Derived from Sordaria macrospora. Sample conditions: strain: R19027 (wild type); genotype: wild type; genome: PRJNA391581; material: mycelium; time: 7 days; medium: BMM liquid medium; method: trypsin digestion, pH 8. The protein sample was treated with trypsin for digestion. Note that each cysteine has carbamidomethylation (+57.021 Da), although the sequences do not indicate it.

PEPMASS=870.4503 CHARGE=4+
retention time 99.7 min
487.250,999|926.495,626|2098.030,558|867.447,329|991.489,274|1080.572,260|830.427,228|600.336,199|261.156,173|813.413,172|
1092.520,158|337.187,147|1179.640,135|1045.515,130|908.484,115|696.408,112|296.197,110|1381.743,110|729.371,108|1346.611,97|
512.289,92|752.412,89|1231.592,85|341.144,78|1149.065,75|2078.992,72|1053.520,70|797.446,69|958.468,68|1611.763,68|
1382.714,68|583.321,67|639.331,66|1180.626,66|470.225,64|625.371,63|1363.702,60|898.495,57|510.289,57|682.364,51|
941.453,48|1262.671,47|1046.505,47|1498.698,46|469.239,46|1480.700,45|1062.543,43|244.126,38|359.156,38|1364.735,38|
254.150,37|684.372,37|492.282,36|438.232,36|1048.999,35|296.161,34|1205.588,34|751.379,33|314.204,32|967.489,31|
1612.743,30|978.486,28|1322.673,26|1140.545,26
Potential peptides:
* LPPGFLATEPGVTTPPTLTELDWSQTELPENK, probability 99%
Modifications: none
Theoretical neutral mass: 3477.7555 Da
Precursor error: +4.8 ppm
Intensity explained: 70%
Bond coverage: 17 of 31
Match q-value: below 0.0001
From protein: Prolyl 4-hydroxylase alpha subunit domain-containing protein (SMACR_07835, A0A8S8ZQ74)
Protein positions: 47-78
Organism: Sordaria macrospora
Stretches of unproven order: L1-F5, P10-G11, P15-L21, P29-E30, N31-K32
Peaks accounted for:
487.250  y4+
926.495  b9+
2098.030  y18+
1080.572  b11+
830.427  y7+
600.336  y5+
261.156  y2+
813.413  y7-NH3+
1179.640  b12+
1045.515  y9+
908.484  b9-H2O+
696.408  b7+
1381.743  b14+
729.371  y6+
1346.611  y11+
512.289  b5+
1231.592  y10+
341.144  PEN internal
797.446  b8+
958.468  y8+
583.321  PPGFLA internal
639.331  PPTLTE internal
470.225  y4-NH3+
625.371  b6+
1363.702  b14-H2O+
510.289  PPTLT internal
941.453  y8-NH3+
1262.671  b13-H2O+
469.239  y4-H2O+
1062.543  b11-H2O+
244.126  y4++
359.156  QTE internal
254.150  PGV internal
296.161  TPP internal